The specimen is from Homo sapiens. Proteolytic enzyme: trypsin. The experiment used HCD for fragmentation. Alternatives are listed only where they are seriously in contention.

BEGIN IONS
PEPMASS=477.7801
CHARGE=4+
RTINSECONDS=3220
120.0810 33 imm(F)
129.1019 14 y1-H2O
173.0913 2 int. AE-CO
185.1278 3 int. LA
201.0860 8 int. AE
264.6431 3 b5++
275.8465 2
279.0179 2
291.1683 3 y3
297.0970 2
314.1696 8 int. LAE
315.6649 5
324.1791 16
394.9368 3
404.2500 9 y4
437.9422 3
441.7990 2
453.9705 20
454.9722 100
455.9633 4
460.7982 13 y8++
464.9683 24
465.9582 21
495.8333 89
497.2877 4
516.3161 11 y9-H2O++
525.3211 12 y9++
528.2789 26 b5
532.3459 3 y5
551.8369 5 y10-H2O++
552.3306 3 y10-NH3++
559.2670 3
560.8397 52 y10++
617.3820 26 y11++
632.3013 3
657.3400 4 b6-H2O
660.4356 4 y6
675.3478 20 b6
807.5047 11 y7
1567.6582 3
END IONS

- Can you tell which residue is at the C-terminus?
  That is lysine (K).

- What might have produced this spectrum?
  {"AKVNDFLAEIFKKIGSK": "99%"}

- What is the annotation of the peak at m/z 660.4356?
  m/z 660.4356 is due to y6, that is, the last 6 residues (KKIGSK), charge 1+.

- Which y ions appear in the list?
  y3, y4, y5, y6, y7, y8, y9, y10 and y11.

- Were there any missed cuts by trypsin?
  Number missed: 3, directly after K2, K12 and K13.